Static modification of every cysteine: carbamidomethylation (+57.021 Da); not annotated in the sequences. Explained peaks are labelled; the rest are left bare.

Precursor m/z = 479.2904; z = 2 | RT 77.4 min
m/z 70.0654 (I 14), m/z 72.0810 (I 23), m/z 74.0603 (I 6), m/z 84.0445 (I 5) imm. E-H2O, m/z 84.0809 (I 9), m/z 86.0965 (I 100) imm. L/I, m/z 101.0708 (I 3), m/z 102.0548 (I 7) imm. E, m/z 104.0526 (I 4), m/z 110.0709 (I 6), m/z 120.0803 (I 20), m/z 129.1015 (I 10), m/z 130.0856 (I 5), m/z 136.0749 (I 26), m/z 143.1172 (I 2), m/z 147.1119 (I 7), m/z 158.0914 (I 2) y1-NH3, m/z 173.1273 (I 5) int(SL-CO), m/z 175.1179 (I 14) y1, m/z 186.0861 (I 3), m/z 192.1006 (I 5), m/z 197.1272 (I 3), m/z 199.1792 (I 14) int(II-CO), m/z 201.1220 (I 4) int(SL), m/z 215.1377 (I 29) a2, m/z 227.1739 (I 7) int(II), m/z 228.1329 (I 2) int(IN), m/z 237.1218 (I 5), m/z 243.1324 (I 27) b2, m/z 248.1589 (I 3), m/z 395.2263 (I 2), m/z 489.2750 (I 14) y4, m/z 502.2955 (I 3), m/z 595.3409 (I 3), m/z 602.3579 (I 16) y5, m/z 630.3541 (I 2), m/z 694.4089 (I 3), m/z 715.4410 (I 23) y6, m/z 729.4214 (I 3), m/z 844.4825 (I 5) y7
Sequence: LEIINSLR
Probability correct: 99%
PTMs: none
Formula: C42H76N12O13
Precursor mass error: +0.8 ppm
Backbone bonds with an ion: 5 of 7
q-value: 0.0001
Protein: glutamine--fructose-6-phosphate transaminase (isomerizing) (GFPT2, A0A671WGV0)
Location: 519-526
Stretches of unproven order: N5-L7

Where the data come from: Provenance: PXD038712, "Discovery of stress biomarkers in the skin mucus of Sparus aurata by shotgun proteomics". The sample comes from Sparus aurata. The sample: material: skin mucus; treatment: hypoxia. Protein digestion was performed with trypsin. The spectra were recorded on Q Exactive.